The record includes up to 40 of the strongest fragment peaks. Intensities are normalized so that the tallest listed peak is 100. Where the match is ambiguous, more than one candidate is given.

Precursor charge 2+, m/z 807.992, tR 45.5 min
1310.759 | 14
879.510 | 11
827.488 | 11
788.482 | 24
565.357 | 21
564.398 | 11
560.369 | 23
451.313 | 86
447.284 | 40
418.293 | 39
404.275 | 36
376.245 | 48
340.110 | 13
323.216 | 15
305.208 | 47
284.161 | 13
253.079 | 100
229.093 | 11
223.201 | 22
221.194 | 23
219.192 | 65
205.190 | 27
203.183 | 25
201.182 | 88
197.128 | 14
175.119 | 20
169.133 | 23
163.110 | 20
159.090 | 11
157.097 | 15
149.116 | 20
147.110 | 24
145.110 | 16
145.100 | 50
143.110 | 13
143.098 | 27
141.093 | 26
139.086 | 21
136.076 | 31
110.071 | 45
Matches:
1. (+304.21)-AAILDYVNK(+304.21) | 99%
Formula: C60[13C]14H123N17[15N]2O20
Share of listed intensity explained: 28%
Precursor neutral mass: 1613.969 Da
Termini: one end was not made by the enzyme
Interpreted peaks:
y1+ 451.313
y2+ 565.357
y4+ 827.488
b1+ 376.245
b2+ 447.284
b3+ 560.369
b5+ 788.482
Y immonium 136.076
whole tag 305.208

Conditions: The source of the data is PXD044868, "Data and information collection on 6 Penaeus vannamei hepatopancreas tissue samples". The origin of the sample is Penaeus vannamei. The proteins had been digested by trypsin. What were the spectra measured on? Q Exactive HF.